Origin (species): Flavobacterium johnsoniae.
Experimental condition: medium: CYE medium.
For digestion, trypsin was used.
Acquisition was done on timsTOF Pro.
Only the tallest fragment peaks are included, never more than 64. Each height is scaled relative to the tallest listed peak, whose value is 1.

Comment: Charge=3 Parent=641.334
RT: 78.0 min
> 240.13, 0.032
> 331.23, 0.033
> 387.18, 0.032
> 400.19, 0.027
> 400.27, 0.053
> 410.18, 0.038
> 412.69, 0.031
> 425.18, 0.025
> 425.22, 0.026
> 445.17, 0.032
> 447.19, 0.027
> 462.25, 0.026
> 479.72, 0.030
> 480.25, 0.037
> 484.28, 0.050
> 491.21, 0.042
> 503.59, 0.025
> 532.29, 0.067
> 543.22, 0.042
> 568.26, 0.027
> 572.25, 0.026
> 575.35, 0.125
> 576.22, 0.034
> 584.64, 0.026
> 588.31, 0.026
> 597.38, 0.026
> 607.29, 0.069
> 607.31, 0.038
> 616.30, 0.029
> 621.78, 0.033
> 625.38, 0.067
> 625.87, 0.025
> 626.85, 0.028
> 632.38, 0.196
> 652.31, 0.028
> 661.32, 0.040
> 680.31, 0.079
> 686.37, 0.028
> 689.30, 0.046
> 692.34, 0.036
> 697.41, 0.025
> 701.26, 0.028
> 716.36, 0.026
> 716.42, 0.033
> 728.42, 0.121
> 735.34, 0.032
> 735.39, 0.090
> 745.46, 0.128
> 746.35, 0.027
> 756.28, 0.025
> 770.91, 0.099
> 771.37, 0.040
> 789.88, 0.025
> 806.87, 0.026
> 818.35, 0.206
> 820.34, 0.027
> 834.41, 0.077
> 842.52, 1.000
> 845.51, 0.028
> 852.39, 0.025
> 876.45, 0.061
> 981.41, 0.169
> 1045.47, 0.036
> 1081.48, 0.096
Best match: DMQKWEYVPLGPFLAK
Probability correct: 0.99
Next best: none in contention
Formula: C92H136N20O23S; Intensity explained: 48%; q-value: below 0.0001; From protein: fumarylacetoacetase (SAMN05444388_104173, A0A1M6V0W7); Neutral mass: 1920.980 Da; Residues whose order the peaks leave open: D1-W5, P12-F13, L14-K16
What each peak is:
y3+: 331.23
y5+: 575.35
y6+: 632.38
y7+: 745.46
y8+: 842.52
b5+: 689.30
b6+: 818.35
b7+: 981.41
b7++: 491.21
KWEY internal: 607.29